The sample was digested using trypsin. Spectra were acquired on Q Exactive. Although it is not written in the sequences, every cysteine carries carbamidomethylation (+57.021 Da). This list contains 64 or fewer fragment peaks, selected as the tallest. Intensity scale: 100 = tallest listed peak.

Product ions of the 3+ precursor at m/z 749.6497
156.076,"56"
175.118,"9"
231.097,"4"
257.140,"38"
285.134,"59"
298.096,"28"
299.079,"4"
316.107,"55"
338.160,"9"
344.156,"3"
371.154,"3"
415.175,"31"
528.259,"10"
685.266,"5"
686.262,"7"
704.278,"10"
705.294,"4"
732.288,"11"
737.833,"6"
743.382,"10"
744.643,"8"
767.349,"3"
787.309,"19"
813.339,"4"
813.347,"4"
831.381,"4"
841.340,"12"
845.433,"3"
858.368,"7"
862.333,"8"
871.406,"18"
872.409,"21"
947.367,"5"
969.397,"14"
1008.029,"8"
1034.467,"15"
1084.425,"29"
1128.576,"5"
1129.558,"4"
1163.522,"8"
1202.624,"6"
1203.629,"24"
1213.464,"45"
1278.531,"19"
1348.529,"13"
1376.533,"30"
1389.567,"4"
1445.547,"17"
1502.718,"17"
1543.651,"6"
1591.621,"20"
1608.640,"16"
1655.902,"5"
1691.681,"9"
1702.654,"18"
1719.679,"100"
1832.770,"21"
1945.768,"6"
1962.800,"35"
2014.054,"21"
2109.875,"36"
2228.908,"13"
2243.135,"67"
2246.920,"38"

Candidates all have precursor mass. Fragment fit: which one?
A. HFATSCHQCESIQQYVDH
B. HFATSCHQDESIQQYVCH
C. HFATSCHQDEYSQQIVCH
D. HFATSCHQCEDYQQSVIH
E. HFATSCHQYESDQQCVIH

HFATSCHQDEYSQQIVCH, labeled C. Looking at matched b and y ions, we get 9 for A, 16 for B, 22 for C, 9 for D and 14 for E.

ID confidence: 0.99
Matched peaks: y1 at 156.076; y2 at 316.107; y3 at 415.175; y4 at 528.259; y7 at 871.406; y8 at 1034.467; y9 at 1163.522; y10 at 1278.531; y12 at 1543.651; y16 at 1962.800; y17 at 2109.875; b2 at 285.134; b6 at 704.278; b7 at 841.340; b8 at 969.397; b9 at 1084.425; b10 at 1213.464; b11 at 1376.533; b12++ at 732.288; b13 at 1591.621; b14 at 1719.679; b15 at 1832.770; y2-H2O at 298.096; y6-NH3 at 767.349; y11-NH3 at 1389.567; y16-NH3 at 1945.768; b3-H2O at 338.160; b12-H2O at 1445.547; b13-H2O++ at 787.309; b14-NH3 at 1702.654; a2 at 257.140; a7 at 813.347; a11 at 1348.529; a14 at 1691.681; p at 2246.920; internal-SQQ at 344.156